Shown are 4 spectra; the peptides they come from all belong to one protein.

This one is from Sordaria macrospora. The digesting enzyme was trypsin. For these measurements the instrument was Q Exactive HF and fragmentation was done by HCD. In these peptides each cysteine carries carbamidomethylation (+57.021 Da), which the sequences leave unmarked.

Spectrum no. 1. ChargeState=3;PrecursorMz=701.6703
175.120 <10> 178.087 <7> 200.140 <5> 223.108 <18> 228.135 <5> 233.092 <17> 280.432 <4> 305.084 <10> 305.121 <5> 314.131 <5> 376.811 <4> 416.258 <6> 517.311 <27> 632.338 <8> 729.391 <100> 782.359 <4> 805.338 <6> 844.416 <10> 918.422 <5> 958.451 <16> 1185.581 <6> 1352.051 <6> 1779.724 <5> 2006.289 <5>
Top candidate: YSAQM[Oxidation]HAINLNDPDTLQR
Certainty: 99%
Close rivals: none
Fragment annotation: 175.12 (y1), 416.26 (y3), 517.31 (y4), 632.34 (y5), 729.39 (y6), 844.42 (y7), 958.45 (y8), 1185.58 (y10), 805.34 (b7), 918.42 (b8), 233.09 (b2-H2O), 223.11 (a2), 200.14 (IN-CO internal), 228.14 (IN internal)

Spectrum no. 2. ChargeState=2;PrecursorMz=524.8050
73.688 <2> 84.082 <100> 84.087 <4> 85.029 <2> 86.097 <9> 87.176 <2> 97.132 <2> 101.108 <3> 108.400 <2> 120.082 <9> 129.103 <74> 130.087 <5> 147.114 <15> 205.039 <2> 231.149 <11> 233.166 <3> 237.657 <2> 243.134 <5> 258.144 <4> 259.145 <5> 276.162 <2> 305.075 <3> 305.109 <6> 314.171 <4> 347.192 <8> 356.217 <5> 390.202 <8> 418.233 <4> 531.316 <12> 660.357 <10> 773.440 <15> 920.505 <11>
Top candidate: KFIELAAEK
Certainty: 99%
Close rivals: none
Fragment annotation: 147.11 (y1), 347.19 (y3), 418.23 (y4), 531.32 (y5), 660.36 (y6), 920.51 (y8), 773.44 (b7), 129.10 (y1-H2O), 130.09 (y1-NH3), 258.14 (y2-H2O), 259.15 (b2-NH3), 101.11 (a1), 314.17 (ELA internal), 356.22 (IEL internal), 390.20 (FIE internal), 84.08 (immonium K-NH3), 86.10 (immonium L/I), 120.08 (immonium F)

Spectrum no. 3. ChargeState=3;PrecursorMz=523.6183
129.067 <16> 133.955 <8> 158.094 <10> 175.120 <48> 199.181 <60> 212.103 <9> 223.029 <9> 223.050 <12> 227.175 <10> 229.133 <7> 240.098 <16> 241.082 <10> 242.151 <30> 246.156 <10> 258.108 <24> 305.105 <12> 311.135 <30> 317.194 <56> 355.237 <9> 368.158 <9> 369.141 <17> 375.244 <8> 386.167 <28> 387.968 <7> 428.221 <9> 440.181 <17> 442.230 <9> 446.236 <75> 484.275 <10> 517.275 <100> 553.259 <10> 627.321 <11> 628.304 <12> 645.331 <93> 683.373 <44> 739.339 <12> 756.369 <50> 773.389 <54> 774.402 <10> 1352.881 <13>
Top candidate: LLQEQALQQAEAAR
Certainty: 99%
Close rivals: none
Fragment annotation: 175.12 (y1), 246.16 (y2), 317.19 (y3), 446.24 (y4), 517.28 (y5), 645.33 (y6), 773.39 (y7), 227.18 (b2), 355.24 (b3), 484.28 (b4), 683.37 (b6), 158.09 (y1-NH3), 229.13 (y2-NH3), 428.22 (y4-H2O), 627.32 (y6-H2O), 628.30 (y6-NH3), 756.37 (y7-NH3), 199.18 (a2), 240.10 (QE-H2O internal), 242.15 (LQ internal), 258.11 (QE internal), 368.16 (QEQ-H2O internal), 386.17 (QEQ internal), 442.23 (EQAL internal)

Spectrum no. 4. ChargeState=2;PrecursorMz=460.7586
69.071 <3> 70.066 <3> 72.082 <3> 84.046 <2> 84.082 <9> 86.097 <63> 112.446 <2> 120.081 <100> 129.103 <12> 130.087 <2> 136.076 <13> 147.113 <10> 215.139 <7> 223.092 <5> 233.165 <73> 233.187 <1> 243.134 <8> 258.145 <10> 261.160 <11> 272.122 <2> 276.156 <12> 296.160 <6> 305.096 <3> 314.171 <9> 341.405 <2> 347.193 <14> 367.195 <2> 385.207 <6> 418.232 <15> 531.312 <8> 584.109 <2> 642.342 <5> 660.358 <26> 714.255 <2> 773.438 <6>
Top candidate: FIELAAEK
Certainty: 99%
Close rivals: none
Fragment annotation: 147.11 (y1), 276.16 (y2), 347.19 (y3), 418.23 (y4), 531.31 (y5), 660.36 (y6), 773.44 (y7), 261.16 (b2), 129.10 (y1-H2O), 130.09 (y1-NH3), 258.15 (y2-H2O), 642.34 (y6-H2O), 233.17 (a2), 215.14 (IE-CO internal), 243.13 (IE internal), 272.12 (AAE internal), 296.16 (ELA-H2O internal), 314.17 (ELA internal), 385.21 (ELAA internal), 84.05 (immonium E-H2O), 84.08 (immonium K-NH3), 86.10 (immonium L/I), 120.08 (immonium F)

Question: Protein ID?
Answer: Eukaryotic translation initiation factor 3 subunit A (TIF32, A0A8S8ZVP5).

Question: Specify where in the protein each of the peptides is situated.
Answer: KFIELAAEK (112-120), FIELAAEK (113-120), YSAQMHAINLNDPDTLQR (238-255), LLQEQALQQAEAAR (650-663).

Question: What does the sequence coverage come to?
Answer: They account for 41 of the protein's 1056 residues (4%).